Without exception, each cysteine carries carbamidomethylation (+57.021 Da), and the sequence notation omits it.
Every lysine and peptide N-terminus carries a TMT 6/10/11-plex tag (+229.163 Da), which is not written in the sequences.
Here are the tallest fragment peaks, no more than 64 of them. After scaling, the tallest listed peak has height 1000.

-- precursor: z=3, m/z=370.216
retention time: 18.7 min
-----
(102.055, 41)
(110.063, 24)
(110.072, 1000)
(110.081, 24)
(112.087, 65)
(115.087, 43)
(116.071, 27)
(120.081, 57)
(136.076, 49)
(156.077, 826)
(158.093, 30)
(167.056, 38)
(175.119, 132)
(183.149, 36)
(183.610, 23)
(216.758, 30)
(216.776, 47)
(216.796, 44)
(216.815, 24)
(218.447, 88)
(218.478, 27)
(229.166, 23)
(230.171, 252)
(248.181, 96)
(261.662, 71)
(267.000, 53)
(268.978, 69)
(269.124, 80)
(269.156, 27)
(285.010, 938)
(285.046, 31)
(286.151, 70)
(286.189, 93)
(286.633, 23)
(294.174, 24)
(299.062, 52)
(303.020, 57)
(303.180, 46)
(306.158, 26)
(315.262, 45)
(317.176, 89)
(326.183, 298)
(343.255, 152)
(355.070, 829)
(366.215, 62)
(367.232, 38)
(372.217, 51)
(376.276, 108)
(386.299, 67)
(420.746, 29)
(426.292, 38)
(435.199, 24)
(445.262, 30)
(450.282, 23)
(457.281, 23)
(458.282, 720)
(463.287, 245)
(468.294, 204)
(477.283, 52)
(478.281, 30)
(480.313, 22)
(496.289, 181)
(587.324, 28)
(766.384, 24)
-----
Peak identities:
102.055 immonium E
110.072 immonium H
112.087 immonium R-NH3
156.077 y1
183.610 y3++
230.171 cleaved tag
261.662 y4++
286.151 int ER
315.262 a1
317.176 y5-H2O++
326.183 y5++
343.255 b1
366.215 y3
372.217 b4++
420.746 b5++
458.282 b2
477.283 b6++
496.289 int ERPI
587.324 b3
766.384 y6
Peptide call: LDERPIH
Confidence: secure, 98%
Modified residues: only the fixed ones
Chemical formula: C46[13C]4H82N13[15N]O14
Matched intensity: 50%
Backbone bonds with an ion: 6 of 6
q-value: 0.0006
Peptide ends: one end was not made by the enzyme
Order not fixed by the main ion series: none

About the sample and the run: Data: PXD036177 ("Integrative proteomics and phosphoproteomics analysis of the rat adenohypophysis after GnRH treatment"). Material from Rattus norvegicus was analysed. The sample: material: adenohypophysis; multiplexed conditions: negative control and GnRH (gonadorelin) treated. Digestion: trypsin. Measured on Q Exactive HF (HCD).